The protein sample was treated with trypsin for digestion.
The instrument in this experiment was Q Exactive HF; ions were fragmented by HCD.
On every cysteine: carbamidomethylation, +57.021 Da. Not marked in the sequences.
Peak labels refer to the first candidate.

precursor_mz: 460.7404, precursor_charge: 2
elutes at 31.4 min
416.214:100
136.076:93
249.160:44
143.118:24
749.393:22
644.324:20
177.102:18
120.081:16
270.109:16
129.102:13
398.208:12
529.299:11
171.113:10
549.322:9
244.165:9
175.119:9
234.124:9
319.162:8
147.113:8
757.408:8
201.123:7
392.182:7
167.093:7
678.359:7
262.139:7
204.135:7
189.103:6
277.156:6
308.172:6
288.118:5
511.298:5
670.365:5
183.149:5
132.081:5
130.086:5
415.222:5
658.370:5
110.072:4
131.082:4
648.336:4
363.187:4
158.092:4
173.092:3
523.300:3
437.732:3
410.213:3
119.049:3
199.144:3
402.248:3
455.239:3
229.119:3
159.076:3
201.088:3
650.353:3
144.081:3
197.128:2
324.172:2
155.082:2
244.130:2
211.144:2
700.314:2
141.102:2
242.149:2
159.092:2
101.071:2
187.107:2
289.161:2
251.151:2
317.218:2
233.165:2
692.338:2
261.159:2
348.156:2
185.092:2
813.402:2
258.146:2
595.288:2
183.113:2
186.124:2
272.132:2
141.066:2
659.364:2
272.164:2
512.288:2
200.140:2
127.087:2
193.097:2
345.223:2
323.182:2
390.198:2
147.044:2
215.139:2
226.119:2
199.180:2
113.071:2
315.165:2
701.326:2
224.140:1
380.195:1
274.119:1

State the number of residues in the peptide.
Residues: 8.

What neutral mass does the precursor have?
In daltons, 919.466, from (m/z − 1.00728) × 2.

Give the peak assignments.
y1 (147.113), y2 (262.139), y3 (319.162), y4 (416.214), y5 (529.299), y6 (644.324), y7 (757.408), b2 (277.156), b3 (392.182), y1-18 (129.102), y1-17 (130.086), y2-18 (244.130), y4-18 (398.208), a2 (249.160), int(PG-28) (127.087), int(PG) (155.082), int(IP-28) (183.149), int(LD-28) (201.123), int(IP) (211.144), int(LD) (229.119), int(PGD) (270.109), immonium Y (136.076)

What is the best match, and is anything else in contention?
{"YLDIPGDK": "99%"}

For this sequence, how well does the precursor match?
Theory gives m/z 460.7398; the error is then +1.2 ppm.